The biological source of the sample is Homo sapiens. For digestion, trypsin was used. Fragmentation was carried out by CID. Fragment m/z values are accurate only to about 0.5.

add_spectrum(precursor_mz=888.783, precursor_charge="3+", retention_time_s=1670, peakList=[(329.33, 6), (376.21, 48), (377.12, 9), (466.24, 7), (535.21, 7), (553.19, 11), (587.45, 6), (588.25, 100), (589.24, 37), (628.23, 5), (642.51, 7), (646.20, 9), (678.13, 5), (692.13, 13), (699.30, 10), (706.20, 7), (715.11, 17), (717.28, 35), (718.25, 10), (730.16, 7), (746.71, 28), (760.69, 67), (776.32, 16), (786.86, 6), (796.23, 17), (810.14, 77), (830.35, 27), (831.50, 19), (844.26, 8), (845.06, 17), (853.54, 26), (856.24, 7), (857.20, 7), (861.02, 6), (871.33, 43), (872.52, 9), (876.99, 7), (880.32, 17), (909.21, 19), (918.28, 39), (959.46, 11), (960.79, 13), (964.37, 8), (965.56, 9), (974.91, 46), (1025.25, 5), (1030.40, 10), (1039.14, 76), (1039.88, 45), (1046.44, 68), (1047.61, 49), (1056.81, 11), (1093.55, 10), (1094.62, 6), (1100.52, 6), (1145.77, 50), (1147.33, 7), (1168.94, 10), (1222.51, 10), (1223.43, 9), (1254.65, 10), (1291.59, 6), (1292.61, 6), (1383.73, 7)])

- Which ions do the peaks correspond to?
  b1 = 329.33; y1 = 376.21; y1 13C = 377.12; b2 = 466.24; b3-H2O = 535.21; b3 = 553.19; y3 = 588.25; y3 13C = 589.24; b11 2+ = 692.13; y4-H2O = 699.30; y4 = 717.28; y4 13C = 718.25; b12 2+ = 760.69; b6-H2O = 776.32; y11 2+ = 786.86; b13 2+ = 810.14; y5 = 830.35; b14-H2O 2+ = 844.26; b14 2+ = 853.54; b15 2+ = 918.28; y6 = 959.46; b16-H2O 2+ = 965.56; b16 2+ = 974.91; b17-H2O 2+ or b17-NH3 2+ = 1030.40; b17 2+ = 1039.14; y7 = 1046.44; y7 13C = 1047.61; y17 2+ = 1056.81; b9 = 1093.55; b9 13C = 1094.62; y18 2+ = 1100.52; y19 2+ = 1168.94; b10 = 1222.51; b10 13C = 1223.43

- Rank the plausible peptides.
  * [TMT6plex]-VHSPSGAVEEC[Carbamidomethyl]HVSELEPDK[TMT6plex], 99%